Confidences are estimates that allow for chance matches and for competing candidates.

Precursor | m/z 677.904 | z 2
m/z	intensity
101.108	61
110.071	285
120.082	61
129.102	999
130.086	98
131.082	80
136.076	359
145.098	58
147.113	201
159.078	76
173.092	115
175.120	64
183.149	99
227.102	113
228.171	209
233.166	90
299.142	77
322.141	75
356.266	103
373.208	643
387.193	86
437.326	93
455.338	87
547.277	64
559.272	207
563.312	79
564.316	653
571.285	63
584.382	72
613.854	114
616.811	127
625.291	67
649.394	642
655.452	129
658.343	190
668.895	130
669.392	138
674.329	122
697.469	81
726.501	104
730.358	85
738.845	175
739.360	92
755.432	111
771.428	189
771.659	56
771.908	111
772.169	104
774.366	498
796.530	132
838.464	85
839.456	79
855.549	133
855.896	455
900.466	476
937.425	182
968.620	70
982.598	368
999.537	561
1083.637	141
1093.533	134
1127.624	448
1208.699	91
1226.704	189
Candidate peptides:
- KVKVEIVGEPEK (very strong)
Modified residues: none | Explained intensity: 55% | Bonds covered: 9 of 11 | Stretches of unproven order: G8-E9, P10-E11
Fragment assignments:
101.108	61	a1
110.071	285	none
120.082	61	none
129.102	999	y1-H2O
130.086	98	y1-NH3
131.082	80	none
136.076	359	none
145.098	58	none
147.113	201	y1
159.078	76	none
173.092	115	none
175.120	64	none
183.149	99	none
227.102	113	internal-EP
228.171	209	b2
233.166	90	none
299.142	77	none
322.141	75	none
356.266	103	b3
373.208	643	y3
387.193	86	none
437.326	93	b4-H2O
455.338	87	b4
547.277	64	none
559.272	207	y5
563.312	79	none
564.316	653	y10++
571.285	63	none
584.382	72	b5
613.854	114	y11++
616.811	127	none
625.291	67	none
649.394	642	none
655.452	129	none
658.343	190	y6
668.895	130	parent-H2O++
669.392	138	parent-NH3++
674.329	122	none
697.469	81	b6
726.501	104	none
730.358	85	none
738.845	175	none
739.360	92	none
755.432	111	none
771.428	189	y7
771.659	56	none
771.908	111	none
772.169	104	none
774.366	498	none
796.530	132	b7
838.464	85	none
839.456	79	none
855.549	133	none
855.896	455	none
900.466	476	y8
937.425	182	none
968.620	70	none
982.598	368	b9
999.537	561	y9
1083.637	141	none
1093.533	134	none
1127.624	448	y10
1208.699	91	b11
1226.704	189	y11

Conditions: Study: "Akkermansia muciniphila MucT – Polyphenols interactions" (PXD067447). Species sampled: Akkermansia muciniphila ATCC BAA-835. Sample conditions: strain: MucT (ATCC BAA-835); material: cells; medium: basal medium; treatment: vehicle control; time: 21 h. Protease used: trypsin. The mass spectrometer used was Orbitrap Exploris 480, with HCD as the fragmentation method.